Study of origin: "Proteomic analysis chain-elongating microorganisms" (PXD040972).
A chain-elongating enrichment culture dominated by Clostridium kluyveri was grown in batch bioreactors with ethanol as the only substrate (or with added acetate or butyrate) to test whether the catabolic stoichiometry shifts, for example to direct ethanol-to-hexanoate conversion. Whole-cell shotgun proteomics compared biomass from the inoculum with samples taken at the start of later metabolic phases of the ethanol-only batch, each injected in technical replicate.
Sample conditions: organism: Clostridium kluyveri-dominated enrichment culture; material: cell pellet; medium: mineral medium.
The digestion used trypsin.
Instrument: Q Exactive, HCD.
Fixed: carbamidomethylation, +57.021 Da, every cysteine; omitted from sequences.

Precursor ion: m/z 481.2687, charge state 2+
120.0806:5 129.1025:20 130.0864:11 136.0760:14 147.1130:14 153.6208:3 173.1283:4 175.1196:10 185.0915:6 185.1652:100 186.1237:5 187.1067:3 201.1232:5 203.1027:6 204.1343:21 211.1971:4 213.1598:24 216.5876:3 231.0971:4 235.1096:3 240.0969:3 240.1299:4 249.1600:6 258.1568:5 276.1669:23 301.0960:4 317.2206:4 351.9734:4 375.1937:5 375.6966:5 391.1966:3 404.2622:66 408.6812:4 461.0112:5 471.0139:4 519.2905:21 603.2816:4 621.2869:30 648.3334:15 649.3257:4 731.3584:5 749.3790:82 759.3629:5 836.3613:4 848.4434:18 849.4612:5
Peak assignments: [(129.1025, "y1-H2O"), (130.0864, "y1-NH3"), (147.1130, "y1"), (173.1283, "int(VT-CO)"), (185.1652, "a2"), (201.1232, "int(VT)"), (203.1027, "int(TE-CO)"), (213.1598, "b2"), (231.0971, "int(TE)"), (258.1568, "int(TR)"), (375.1937, "y6(2+)"), (404.2622, "y3"), (519.2905, "y4"), (648.3334, "y5"), (749.3790, "y6"), (848.4434, "y7")]
Proposed sequence: IVTEDTRK (confidence 99%)
Formula: C40H72N12O15
Precursor mass error: -1.2 ppm
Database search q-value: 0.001
Stretches of unproven order: T6-R7